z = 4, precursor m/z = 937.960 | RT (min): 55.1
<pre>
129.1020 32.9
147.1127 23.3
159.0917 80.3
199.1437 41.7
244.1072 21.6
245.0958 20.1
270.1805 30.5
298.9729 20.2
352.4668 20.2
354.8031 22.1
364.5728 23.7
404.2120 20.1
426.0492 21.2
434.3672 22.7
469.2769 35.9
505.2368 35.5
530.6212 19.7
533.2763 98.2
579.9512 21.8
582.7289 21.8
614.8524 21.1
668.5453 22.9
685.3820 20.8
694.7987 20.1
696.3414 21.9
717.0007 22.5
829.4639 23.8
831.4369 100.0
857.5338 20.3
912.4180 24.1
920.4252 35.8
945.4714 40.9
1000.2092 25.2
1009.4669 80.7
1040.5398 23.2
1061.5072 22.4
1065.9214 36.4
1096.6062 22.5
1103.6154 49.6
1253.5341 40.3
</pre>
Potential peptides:
  VVASPGQGQQFEIQASKVEVAGWVEDPDTYPM(ox)AAK (90%)
Explained intensity: 47% | Bond coverage: 9 of 34 | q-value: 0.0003 | From protein: Asparagine--tRNA ligase (asnS, P0A8M0)
Annotation: 129.1020 [y1-H2O]; 147.1127 [y1]; 159.0917 [imm(W)]; 199.1437 [b2]; 270.1805 [b3]; 469.2769 [y5-CH4SO]; 505.2368 [y9 2+]; 533.2763 [y5]; 696.3414 [y6]; 912.4180 [y8]; 945.4714 [y9-CH4SO]; 1009.4669 [y9]; 1061.5072 [y19 2+]; 1253.5341 [y11]

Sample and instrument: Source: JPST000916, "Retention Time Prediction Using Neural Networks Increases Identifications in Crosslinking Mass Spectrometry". Derived from Escherichia coli. The sample: material: Fanconi anaemia monoubiquitin ligase complex; extract: SCX fractionation; fraction: SCX 25 to 28. Digestion: trypsin. Instrument: Q Exactive.